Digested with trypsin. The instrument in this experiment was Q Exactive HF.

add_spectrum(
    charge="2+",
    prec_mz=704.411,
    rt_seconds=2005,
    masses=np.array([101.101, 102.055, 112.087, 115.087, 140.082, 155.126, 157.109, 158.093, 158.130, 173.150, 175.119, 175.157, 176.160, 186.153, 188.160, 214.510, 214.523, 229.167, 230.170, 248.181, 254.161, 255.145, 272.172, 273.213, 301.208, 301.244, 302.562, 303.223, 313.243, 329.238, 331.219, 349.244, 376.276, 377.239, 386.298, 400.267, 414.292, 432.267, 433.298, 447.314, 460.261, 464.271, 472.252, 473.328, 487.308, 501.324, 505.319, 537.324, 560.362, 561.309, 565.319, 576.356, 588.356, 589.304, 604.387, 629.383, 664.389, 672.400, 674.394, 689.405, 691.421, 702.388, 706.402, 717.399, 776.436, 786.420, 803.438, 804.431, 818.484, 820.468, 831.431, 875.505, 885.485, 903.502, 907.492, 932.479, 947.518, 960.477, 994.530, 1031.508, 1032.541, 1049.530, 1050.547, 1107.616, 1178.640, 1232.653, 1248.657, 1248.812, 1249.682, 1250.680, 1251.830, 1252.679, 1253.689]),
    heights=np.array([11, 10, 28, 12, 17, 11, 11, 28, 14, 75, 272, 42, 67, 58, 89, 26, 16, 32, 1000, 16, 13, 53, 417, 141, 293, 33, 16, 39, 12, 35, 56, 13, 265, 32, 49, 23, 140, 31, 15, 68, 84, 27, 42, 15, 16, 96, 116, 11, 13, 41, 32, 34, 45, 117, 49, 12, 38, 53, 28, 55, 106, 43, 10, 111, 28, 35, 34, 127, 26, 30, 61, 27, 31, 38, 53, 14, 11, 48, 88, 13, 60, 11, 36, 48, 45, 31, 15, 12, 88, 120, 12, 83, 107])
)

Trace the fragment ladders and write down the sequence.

The precursor, m/z 704.411 with charge state 2+, has neutral mass 1406.807 Da.

y series, C-terminal residue first, counted from water plus a proton (19.018):
y1 376.276: +357.258 = K(+229.16)
y2 505.319: +129.043 = E
y3 604.387: +99.068 = V
y4 691.421: +87.034 = S
y5 820.468: +129.047 = E
y6 907.492: +87.024 = S
y7 994.530: +87.038 = S
y8 1107.616: +113.086 = L/I
Remainder from the last y ion to MH+: 300.20 = A with the terminal +229.16

Reading from the N-terminal end, the b series starts at a proton (1.007):
b1 301.208: +300.201 = A with the terminal +229.16
b2 414.292: +113.084 = L/I
b3 501.324: +87.032 = S
b4 588.356: +87.032 = S
b5 717.399: +129.043 = E
b6 804.431: +87.032 = S
b7 903.502: +99.071 = V
b8 1032.541: +129.039 = E
Mass difference, last b ion to MH+ minus H2O: 357.26 = K(+229.16)

Matched to (tmt)-ALSSESVEK(tmt), 1406.802 Da calc. The ladders do not distinguish L from I.

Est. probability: 99%
Fragment ions: 230.170 = cleaved tag, 301.208 = b1, 376.276 = y1, 273.213 = a1, 414.292 = b2, 804.431 = b6, 505.319 = y2, 717.399 = b5, 691.421 = y4, 501.324 = b3, 994.530 = y7, 1032.541 = b8, 689.405 = a5, 907.492 = y6, 604.387 = y3, 386.298 = a2, 1107.616 = y8, 588.356 = b4, 903.502 = b7, 786.420 = b6-H2O, 803.438 = y5-NH3, 885.485 = b7-H2O, 820.468 = y5, 674.394 = y4-NH3, 776.436 = a6, 875.505 = a7, 487.308 = y2-H2O, 473.328 = a3, 560.362 = a4, 102.055 = immonium E
Likely co-fragmented peptide: (tmt)-TEELEEAK(tmt) (2+, m/z 703.89): 447.314 = y2, 460.261 = b2, 576.356 = y3, 589.304 = b3, 702.388 = b4, 818.484 = y5, 831.431 = b5, 960.477 = b6, 1031.508 = b7